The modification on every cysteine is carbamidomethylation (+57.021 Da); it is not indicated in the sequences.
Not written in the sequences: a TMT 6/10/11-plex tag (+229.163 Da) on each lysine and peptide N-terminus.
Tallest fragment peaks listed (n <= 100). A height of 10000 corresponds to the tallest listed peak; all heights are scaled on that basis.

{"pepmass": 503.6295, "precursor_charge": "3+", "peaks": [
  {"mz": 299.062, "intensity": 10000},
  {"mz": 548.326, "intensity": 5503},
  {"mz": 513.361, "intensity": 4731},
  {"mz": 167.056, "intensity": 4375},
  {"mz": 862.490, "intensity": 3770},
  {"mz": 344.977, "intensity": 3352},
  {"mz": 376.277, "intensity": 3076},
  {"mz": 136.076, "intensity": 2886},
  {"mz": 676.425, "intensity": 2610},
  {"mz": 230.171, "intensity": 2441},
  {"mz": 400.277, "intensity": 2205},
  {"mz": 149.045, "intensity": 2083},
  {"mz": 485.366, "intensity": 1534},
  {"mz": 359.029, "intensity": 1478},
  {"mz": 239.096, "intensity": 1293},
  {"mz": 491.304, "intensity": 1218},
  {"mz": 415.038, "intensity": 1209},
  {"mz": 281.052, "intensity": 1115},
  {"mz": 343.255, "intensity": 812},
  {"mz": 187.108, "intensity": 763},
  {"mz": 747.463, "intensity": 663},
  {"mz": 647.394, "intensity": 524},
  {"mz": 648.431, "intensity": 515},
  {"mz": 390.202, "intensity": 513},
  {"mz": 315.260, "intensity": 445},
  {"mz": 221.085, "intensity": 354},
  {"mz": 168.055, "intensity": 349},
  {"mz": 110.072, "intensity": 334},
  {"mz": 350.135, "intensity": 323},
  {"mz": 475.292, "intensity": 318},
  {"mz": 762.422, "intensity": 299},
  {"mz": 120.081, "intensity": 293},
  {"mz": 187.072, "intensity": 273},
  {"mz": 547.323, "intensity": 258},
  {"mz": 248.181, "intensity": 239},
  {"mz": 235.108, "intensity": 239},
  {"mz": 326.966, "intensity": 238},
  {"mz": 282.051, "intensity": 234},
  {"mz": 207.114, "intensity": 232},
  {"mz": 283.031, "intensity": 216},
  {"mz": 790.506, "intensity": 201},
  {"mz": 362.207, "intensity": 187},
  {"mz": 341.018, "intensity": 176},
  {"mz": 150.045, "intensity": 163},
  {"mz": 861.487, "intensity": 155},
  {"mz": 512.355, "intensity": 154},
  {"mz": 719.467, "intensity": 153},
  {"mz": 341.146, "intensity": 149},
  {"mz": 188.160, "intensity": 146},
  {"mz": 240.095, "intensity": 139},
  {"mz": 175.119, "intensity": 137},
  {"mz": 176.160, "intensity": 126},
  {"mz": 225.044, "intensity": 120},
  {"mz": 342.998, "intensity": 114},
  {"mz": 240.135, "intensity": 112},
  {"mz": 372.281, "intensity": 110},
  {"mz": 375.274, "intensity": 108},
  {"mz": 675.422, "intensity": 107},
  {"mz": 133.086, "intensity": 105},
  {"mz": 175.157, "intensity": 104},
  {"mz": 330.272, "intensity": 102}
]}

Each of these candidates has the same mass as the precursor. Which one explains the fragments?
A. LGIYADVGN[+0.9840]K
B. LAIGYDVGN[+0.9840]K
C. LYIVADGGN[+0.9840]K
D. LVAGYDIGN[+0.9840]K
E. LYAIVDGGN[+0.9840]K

The answer is A.

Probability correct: 0.99
Interpreted peaks: imm Y 136.076 | internal AD 187.072 | internal YA-28 207.114 | tag ion 230.171 | internal YA 235.108 | a1 315.260 | b1 343.255 | internal YAD 350.135 | a2 372.281 | y1 376.277 | b2 400.277 | a3 485.366 | y2 491.304 | b3 513.361 | y3 548.326 | y4 647.394 | a4 648.431 | b4 676.425 | a5 719.467 | b5 747.463 | y5 762.422 | b6 862.490